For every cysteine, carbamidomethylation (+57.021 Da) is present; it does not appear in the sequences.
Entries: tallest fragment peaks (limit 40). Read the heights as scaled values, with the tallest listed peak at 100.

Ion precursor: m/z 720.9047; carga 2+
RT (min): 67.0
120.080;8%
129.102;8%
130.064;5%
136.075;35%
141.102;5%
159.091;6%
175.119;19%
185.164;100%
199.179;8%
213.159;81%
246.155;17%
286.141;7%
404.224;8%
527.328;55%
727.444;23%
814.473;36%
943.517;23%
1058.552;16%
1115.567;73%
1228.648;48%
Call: VIIGDESSLPAIAR [0.99]
Chemical formula: C63H109N17O21
Monoisotopic mass: 1439.7984 Da
Precursor error: -2.5 ppm
Backbone bonds with an ion: 9 of 13
Neutral mass: 1439.795 Da
What each peak is: 175.119 -> y1; 185.164 -> a2; 213.159 -> b2; 246.155 -> y2; 286.141 -> IGD internal; 527.328 -> y5; 727.444 -> y7; 814.473 -> y8; 943.517 -> y9; 1058.552 -> y10; 1115.567 -> y11; 1228.648 -> y12

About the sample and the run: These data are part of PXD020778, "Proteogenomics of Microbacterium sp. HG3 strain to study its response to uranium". Derived from Microbacterium sp. Experimental condition: strain: HG3. Cleaved with trypsin. Source instrument: Q Exactive HF.